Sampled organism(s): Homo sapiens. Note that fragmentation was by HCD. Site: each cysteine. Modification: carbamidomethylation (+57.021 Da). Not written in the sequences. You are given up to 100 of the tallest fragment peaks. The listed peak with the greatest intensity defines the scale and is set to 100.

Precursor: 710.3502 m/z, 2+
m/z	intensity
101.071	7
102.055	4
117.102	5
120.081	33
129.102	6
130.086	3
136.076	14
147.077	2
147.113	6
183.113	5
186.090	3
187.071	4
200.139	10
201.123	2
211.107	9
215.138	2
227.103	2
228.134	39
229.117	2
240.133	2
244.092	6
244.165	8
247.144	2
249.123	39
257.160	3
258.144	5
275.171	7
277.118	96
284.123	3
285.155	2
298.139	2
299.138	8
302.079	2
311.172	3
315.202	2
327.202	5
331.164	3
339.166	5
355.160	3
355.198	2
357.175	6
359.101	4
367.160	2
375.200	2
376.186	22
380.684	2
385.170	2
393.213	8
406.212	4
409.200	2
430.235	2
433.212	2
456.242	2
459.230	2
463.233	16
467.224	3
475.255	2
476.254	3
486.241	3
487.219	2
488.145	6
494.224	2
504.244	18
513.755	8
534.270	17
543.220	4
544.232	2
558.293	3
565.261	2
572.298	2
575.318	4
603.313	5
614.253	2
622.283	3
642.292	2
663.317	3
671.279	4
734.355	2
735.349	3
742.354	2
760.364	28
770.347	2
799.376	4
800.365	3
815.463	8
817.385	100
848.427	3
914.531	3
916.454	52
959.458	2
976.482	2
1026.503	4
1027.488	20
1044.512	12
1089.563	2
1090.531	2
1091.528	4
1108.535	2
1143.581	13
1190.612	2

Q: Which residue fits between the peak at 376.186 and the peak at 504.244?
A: That is a gap of 128.058, so it matches glutamine (Q) (residue mass 128.059).

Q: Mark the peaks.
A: 101.071 (imm(Q)), 102.055 (imm(E)), 120.081 (imm(F)), 129.102 (y1-H2O), 130.086 (y1-NH3), 147.113 (y1), 200.139 (int VQ-CO), 201.123 (int EV-CO), 211.107 (int EV-H2O), 227.103 (int PE), 228.134 (int VQ), 229.117 (int EV), 249.123 (a2), 257.160 (y2-H2O), 258.144 (y2-NH3), 275.171 (y2), 277.118 (b2), 284.123 (int GPE), 285.155 (int QVG), 298.139 (int PEA), 327.202 (int VQV), 339.166 (int EVQ-H2O), 355.160 (int GPEA), 357.175 (int EVQ), 376.186 (b3), 380.684 (y7(2+)), 406.212 (y3), 409.200 (y8(2+)), 456.242 (int EVQV), 463.233 (y4), 487.219 (b4-NH3), 504.244 (b4), 513.755 (y10-H2O(2+)), 534.270 (y5), 572.298 (y11(2+)), 575.318 (a5), 603.313 (b5), 663.317 (y6), 742.354 (y7-H2O), 760.364 (y7), 799.376 (y8-H2O), 800.365 (y8-NH3), 817.385 (y8), 916.454 (y9), 1026.503 (y10-H2O), 1027.488 (y10-NH3), 1044.512 (y10), 1143.581 (y11)

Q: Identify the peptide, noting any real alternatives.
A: FEVQVGPEAGMQK (0.99)

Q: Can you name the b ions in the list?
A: b2, b3, b4 and b5.

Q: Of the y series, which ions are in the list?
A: y1, y2, y3, y4, y5, y6, y7, y8, y9, y10 and y11.

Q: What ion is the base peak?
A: Assignment for m/z 817.385: y8, i.e. the last 8 residues (GPEAGMQK), charge 1+.